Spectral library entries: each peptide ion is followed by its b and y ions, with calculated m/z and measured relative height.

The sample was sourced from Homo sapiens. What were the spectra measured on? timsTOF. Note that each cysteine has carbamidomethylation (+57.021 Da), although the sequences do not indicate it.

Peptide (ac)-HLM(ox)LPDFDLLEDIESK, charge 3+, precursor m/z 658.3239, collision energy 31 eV
363.187, 4658 (y3+) / 417.216, 7944 (y7++) / 473.758, 10000 (y8++) / 476.271, 3699 (y4+) / 591.298, 2944 (y5+) / 604.806, 3081 (y10++) / 720.341, 7876 (y6+) / 833.425, 4658 (y7+) /
946.509, 5137 (y8+) / 1061.536, 1506 (y9+)

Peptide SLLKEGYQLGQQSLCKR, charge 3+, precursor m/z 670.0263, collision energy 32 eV
396.213, 7012 (y6++) / 460.243, 6436 (y7++) / 460.248, 2529 (b8++) / 545.295, 10000 (y9++) / 609.325, 7012 (y10++) / 609.330, 517 (b11++) / 791.419, 5171 (y6+) / 791.430, 5288 (b7+) /
919.478, 2759 (y7+) / 919.488, 5229 (b8+) / 1089.583, 2988 (y9+) / 1089.594, 4194 (b10+) / 1217.642, 1552 (y10+) / 1217.652, 2529 (b11+)

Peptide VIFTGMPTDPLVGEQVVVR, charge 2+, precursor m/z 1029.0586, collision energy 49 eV
360.228, 4119 (b3+) / 518.297, 9292 (b5+) / 649.338, 3999 (b6+) / 729.425, 9058 (y6+) / 786.447, 7412 (y7+) / 847.438, 5527 (b8+) / 885.515, 6587 (y8+) / 962.465, 10000 (b9+) /
1095.652, 3176 (y10+) / 1210.679, 2825 (y11+) / 1408.779, 6118 (y13+) / 1539.820, 2588 (y14+)

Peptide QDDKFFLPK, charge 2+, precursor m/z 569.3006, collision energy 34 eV
244.166, 5610 (y2+) / 357.250, 6528 (y3+) / 359.120, 2449 (b3+) / 487.215, 7144 (b4+) / 504.318, 5610 (y4+) / 634.283, 4285 (b5+) / 651.386, 2245 (y5+) / 779.481, 7754 (y6+) /
781.352, 6021 (b6+) / 894.508, 919 (y7+) / 991.488, 919 (b8+) / 1009.535, 10000 (y8+)

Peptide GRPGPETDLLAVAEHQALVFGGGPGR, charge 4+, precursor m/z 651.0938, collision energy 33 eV
324.167, 4624 (y7++) / 329.193, 2903 (y3+) / 443.236, 4248 (y5+) / 500.258, 5376 (y6+) / 518.775, 3926 (b10++) / 594.299, 3601 (b6+) / 598.320, 5107 (y12++) / 647.326, 10000 (y7+) /
698.360, 4248 (y14++) / 703.867, 7041 (b14++) / 746.394, 3171 (y8+) / 772.397, 6987 (b15++) / 783.413, 5537 (y16++) / 810.374, 2097 (b8+) / 836.426, 7529 (b16++) / 839.955, 7095 (y17++) /
859.478, 3064 (y9+) / 871.945, 6289 (b17++) / 923.458, 2581 (b9+) / 928.487, 7529 (b18++) / 930.516, 2849 (y10+) / 954.010, 3010 (y19++) / 978.021, 2795 (b19++) / 1036.542, 3979 (b10+) /
1058.574, 2097 (y11+) / 1195.633, 2366 (y12+) / 1277.685, 3440 (b13+)

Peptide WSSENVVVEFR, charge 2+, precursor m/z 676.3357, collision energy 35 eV
274.119, 9497 (b2+) / 361.151, 10000 (b3+) / 451.230, 7676 (y3+) / 550.298, 6060 (y4+) / 649.367, 5454 (y5+) / 703.305, 6362 (b6+) / 748.435, 5454 (y6+) / 802.373, 9497 (b7+) /
991.521, 6060 (y8+) / 1078.553, 3940 (y9+)

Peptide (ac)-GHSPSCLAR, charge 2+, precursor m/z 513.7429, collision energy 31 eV
246.156, 1017 (y2+) / 359.240, 8037 (y3+) / 508.215, 2211 (b5+) / 668.246, 10000 (b6+) / 781.330, 6528 (b7+) / 852.367, 2561 (b8+) / 927.447, 1473 (y8+)

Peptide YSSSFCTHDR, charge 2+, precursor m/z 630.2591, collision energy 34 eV
251.103, 1328 (b2+) / 290.146, 2900 (y2+) / 338.135, 2546 (b3+) / 425.167, 2764 (b4+) / 427.205, 3035 (y3+) / 528.253, 2277 (y4+) / 572.235, 1328 (b5+) / 688.283, 10000 (y5+) /
835.352, 3604 (y6+) / 922.384, 4390 (y7+) / 970.372, 786 (b8+) / 1009.416, 6611 (y8+) / 1085.399, 1464 (b9+) / 1096.448, 2493 (y9+)